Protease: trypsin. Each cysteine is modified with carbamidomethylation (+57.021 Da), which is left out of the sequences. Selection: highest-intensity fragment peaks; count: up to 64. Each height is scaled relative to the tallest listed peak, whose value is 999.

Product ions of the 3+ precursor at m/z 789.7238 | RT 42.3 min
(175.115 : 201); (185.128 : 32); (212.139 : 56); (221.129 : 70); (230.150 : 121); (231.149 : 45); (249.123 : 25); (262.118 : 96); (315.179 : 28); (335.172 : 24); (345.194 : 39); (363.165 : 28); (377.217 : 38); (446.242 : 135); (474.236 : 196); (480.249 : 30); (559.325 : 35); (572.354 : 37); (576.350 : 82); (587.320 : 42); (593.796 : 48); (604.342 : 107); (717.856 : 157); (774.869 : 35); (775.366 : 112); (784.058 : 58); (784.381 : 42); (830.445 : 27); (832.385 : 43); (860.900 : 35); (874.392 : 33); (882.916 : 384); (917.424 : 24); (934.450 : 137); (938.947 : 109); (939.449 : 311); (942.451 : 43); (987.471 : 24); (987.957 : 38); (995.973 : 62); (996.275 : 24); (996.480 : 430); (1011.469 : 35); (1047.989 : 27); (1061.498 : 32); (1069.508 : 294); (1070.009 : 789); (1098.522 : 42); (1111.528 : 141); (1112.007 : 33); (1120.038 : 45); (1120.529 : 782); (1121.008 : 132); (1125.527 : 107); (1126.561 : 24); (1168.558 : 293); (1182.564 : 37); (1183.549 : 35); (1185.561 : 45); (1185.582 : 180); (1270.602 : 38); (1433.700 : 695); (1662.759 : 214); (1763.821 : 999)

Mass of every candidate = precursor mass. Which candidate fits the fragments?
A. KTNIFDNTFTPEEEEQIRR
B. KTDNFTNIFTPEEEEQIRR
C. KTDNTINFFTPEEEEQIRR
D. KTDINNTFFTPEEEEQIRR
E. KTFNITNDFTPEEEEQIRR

E, that is, KTFNITNDFTPEEEEQIRR.

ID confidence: 99%
Explained peaks:
212.14,b2-H2O
221.13,int. TF-CO
230.15,b2
249.12,int. TF
262.12,int. FN
363.17,int. TFN
377.22,b3
474.24,b4-NH3
480.25,y7^2
572.35,y4
576.35,a5
587.32,b5-NH3
604.34,b5
774.87,y12^2
784.06,precursor-NH3^3
830.45,y6
917.42,b8-NH3
934.45,b8
938.95,y15^2
942.45,y7-NH3
987.47,y16-NH3^2
995.97,y16^2
1069.51,y17^2
1111.53,y18-NH3^2
1120.04,y18^2
1168.56,y9-NH3
1182.56,b10
1185.58,y9
1433.70,y11
1662.76,y13
1763.82,y14